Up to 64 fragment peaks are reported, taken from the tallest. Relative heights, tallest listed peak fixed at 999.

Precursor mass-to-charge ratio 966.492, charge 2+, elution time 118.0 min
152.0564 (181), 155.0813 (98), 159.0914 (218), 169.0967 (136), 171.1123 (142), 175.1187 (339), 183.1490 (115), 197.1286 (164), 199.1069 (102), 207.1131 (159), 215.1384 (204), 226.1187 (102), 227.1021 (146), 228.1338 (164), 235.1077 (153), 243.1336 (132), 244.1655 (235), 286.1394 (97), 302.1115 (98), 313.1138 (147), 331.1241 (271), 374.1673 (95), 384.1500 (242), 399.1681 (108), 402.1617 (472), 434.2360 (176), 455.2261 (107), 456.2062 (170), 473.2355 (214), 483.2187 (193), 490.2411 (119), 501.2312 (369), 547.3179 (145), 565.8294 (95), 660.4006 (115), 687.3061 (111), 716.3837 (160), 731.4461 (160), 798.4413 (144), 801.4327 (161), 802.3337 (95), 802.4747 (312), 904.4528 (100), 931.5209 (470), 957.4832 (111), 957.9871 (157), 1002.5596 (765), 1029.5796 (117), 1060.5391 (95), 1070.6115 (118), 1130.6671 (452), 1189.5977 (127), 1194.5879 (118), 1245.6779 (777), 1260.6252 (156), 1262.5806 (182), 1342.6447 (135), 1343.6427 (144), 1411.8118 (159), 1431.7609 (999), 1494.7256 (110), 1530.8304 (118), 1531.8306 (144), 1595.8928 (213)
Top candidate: AGSDAVWDKAEAALLSATR
P(correct): 0.99
Mods: none
Elemental formula: C83H134N24O29
Explained intensity: 65%
Cleavages seen: 13 of 18
Organism: Ruegeria pomeroyi
Neutral mass: 1930.969 Da
Assigned peaks: {"y13": 1431.7609, "y12": 1245.6779, "y10": 1002.5596, "b5": 402.1617, "y9": 931.5209, "y11": 1130.6671, "b6": 501.2312, "y1": 175.1187, "y8": 802.4747, "b4": 331.1241, "b5-H2O": 384.1500, "imm(W)": 159.0914, "a6": 473.2355, "b6-H2O": 483.2187, "y4": 434.2360, "y15++": 801.4327, "y13++": 716.3837, "y7": 731.4461, "precursor-NH3++": 957.9871, "b4-H2O": 313.1138, "y5": 547.3179, "y14 M+1": 1531.8306, "AV internal": 171.1123, "y14": 1530.8304, "y6": 660.4006, "precursor-H2O++": 957.4832, "b7": 687.3061, "WD internal": 302.1115, "DAV internal": 286.1394, "a5": 374.1673, "b8": 802.3337, "y11++": 565.8294}

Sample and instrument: Organisms in this study: Alteromonas macleodii and Ruegeria pomeroyi DSS-3. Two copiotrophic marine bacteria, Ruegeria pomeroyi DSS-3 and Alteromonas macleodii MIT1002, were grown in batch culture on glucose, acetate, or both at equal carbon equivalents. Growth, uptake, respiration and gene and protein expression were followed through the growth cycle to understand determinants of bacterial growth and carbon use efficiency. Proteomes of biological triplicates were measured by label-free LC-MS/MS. Sample conditions: strain: DSS-3; material: cells; medium: glucose + acetate. Proteins were proteolysed with trypsin. MS used: Orbitrap Fusion.